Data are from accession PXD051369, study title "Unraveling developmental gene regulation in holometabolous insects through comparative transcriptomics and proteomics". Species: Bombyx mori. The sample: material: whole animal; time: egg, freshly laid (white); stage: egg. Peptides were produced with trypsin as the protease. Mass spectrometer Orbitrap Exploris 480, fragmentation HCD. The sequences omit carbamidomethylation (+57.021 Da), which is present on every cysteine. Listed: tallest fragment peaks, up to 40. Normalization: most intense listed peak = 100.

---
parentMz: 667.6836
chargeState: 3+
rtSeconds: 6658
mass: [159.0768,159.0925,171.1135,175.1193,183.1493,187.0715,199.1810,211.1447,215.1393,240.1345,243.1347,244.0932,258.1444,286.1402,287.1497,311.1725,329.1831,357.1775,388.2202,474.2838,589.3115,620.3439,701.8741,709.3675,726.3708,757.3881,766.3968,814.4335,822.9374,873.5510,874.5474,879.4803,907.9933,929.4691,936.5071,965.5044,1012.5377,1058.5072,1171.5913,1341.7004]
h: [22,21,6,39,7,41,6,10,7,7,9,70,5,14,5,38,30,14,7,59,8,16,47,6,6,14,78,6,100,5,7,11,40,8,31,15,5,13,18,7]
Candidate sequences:
1. ADGLLEYFRPLHDWLR | secure
Error: +1.1 ppm
Bonds covered: 12 of 15
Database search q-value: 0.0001
From protein: Angiotensin-converting enzyme (BmAcer, Q9NDS8)
Measured neutral mass: 2000.029 Da
Order not shown by the fragments: F8-R9, P10-L11, W14-L15
Fragment matches: {"159.0768": "a2", "159.0925": "immonium W", "171.1135": "internal-GL", "175.1193": "y1", "183.1493": "internal-PL-CO", "187.0715": "b2", "211.1447": "internal-PL", "215.1393": "internal-LE-CO", "243.1347": "internal-LE", "244.0932": "b3", "286.1402": "internal-DGL", "329.1831": "a4", "357.1775": "b4", "474.2838": "y3", "589.3115": "y4", "620.3439": "y9++", "701.8741": "y10++", "726.3708": "y5", "757.3881": "y11-H2O++", "766.3968": "y11++", "822.9374": "y12++", "879.4803": "y13++", "907.9933": "y14++", "936.5071": "y7", "965.5044": "y15++"}